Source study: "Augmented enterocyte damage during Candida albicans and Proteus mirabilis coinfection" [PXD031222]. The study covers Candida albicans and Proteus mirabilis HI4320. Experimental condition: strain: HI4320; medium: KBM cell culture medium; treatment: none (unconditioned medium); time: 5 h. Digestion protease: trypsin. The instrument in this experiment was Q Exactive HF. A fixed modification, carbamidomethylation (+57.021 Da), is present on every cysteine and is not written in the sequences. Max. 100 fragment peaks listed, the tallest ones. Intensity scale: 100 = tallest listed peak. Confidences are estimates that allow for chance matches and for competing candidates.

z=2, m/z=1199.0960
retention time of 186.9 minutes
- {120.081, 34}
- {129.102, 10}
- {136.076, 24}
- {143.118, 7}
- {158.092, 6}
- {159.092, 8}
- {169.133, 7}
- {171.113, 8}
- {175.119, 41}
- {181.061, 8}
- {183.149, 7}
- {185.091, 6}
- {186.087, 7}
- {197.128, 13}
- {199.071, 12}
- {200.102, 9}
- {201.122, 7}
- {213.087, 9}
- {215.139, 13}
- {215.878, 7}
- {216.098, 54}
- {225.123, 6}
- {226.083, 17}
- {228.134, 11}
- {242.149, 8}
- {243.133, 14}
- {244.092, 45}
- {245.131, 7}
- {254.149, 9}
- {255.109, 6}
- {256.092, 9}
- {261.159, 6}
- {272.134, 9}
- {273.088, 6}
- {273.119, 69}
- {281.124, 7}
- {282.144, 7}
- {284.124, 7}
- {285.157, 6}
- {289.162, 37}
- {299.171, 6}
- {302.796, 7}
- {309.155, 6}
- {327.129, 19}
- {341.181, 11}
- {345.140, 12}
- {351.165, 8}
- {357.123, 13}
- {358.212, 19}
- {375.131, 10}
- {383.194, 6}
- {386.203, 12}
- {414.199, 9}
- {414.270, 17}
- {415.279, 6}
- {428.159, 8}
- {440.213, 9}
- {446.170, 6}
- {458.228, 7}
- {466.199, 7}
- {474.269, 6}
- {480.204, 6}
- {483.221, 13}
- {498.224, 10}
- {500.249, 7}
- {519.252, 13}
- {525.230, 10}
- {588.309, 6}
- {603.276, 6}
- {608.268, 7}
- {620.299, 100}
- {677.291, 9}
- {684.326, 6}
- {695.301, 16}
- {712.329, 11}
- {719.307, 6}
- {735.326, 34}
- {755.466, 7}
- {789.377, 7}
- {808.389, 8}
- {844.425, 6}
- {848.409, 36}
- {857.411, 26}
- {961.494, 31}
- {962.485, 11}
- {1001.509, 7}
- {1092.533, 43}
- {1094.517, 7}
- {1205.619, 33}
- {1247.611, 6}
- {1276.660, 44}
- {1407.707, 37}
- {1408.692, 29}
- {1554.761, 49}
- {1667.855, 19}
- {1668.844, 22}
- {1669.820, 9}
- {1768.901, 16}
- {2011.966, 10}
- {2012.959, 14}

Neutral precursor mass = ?
2396.177 Da, found by subtracting 1.00728 from the m/z and multiplying the difference by 2.

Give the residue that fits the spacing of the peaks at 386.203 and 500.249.
A residue mass of 114.043, that of asparagine (N), matches the observed gap of 114.046.

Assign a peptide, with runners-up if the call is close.
SQGINETLFMALMILDTTENR
Est. probability: 99%

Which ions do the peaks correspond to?
120.081 [immonium F]; 143.118 [int GI-CO]; 158.092 [y1-NH3]; 171.113 [int GI]; 175.119 [y1]; 186.087 [int QG]; 197.128 [int TL-H2O]; 199.071 [b2-NH3]; 215.139 [int TL]; 216.098 [b2]; 226.083 [int NE-H2O]; 228.134 [int IN]; 244.092 [int NE]; 245.131 [int LM]; 255.109 [b3-H2O]; 256.092 [b3-NH3]; 261.159 [int LF]; 272.134 [y2-NH3]; 273.119 [b3]; 285.157 [int GIN]; 289.162 [y2]; 299.171 [int QGI]; 327.129 [int NET-H2O]; 345.140 [int NET]; 386.203 [b4]; 414.199 [int GINE]; 483.221 [b5-NH3]; 500.249 [b5]; 519.252 [y4]; 603.276 [y5-NH3]; 620.299 [y5]; 712.329 [b7-H2O]; 735.326 [y6]; 848.409 [y7]; 961.494 [y8]; 1092.533 [y9]; 1205.619 [y10]; 1276.660 [y11]; 1407.707 [y12]; 1554.761 [y13]; 1667.855 [y14]; 1668.844 [y14 isotope]; 1768.901 [y15]; 2011.966 [y17]; 2012.959 [y17 isotope]

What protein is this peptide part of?
MarR-family transcriptional regulator (emrR, B4EUY8, Proteus mirabilis), residues 54 to 74.

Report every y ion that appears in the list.
y1, y2, y4, y5, y6, y7, y8, y9, y10, y11, y12, y13, y14, y15 and y17.